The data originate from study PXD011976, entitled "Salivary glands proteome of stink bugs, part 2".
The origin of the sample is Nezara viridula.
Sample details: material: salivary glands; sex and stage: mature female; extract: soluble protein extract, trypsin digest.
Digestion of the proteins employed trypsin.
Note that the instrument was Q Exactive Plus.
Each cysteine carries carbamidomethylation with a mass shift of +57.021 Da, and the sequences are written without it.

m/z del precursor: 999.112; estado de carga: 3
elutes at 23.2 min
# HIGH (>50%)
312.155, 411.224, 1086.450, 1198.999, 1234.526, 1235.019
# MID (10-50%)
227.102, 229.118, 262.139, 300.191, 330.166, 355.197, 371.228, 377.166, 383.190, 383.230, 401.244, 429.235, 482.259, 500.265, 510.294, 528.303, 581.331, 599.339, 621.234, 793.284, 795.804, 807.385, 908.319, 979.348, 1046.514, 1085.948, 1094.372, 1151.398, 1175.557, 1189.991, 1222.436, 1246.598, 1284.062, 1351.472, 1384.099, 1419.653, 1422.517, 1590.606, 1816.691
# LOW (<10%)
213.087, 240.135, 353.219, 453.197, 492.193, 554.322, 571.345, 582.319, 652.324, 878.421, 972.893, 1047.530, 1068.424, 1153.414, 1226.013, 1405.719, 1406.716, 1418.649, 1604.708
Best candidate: VETVVAPEPEKPEPAAEAGDADGDEDDDK
Confidence: almost certain, 99%
Chemical formula: C124H191N31O55
Monoisotopic mass: 2994.3102 Da
Matched intensity: 83%
Bond coverage: 21 of 28
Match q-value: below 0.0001
Source protein: Tr-type G domain-containing protein (NEZAVI_LOCUS9804, A0A9P0HEW7)
Residues: 357-385
Organism: Nezara viridula
Observed mass: 2994.314 Da
Interpreted peaks: 262.139 [y2] | 377.166 [y3] | 492.193 [y4] | 621.234 [y5] | 793.284 [y7] | 908.319 [y8] | 979.348 [y9] | 1094.372 [y10] | 1151.398 [y11] | 1222.436 [y12] | 1351.472 [y13] | 1422.517 [y14] | 1590.606 [y16] | 795.804 [y16++] | 1816.691 [y18] | 972.893 [y19++] | 1085.948 [y21++] | 1198.999 [y23++] | 1234.526 [y24++] | 1284.062 [y25++] | 1384.099 [y27++] | 229.118 [b2] | 330.166 [b3] | 429.235 [b4] | 528.303 [b5] | 599.339 [b6] | 1405.719 [b13] | 1189.991 [y23-H2O++] | 1226.013 [y24-NH3++] | 312.155 [b3-H2O] | 411.224 [b4-H2O] | 510.294 [b5-H2O] | 581.331 [b6-H2O] | 571.345 [a6] | 227.102 [PE internal] | 240.135 [PAA internal] | 300.191 [TVV internal] | 355.197 [PEK internal] | 371.228 [TVVA internal] | 453.197 [PEPE internal] | 1086.450 [y21++ isotope] | 1235.019 [y24++ isotope] | 1406.716 [b13 isotope]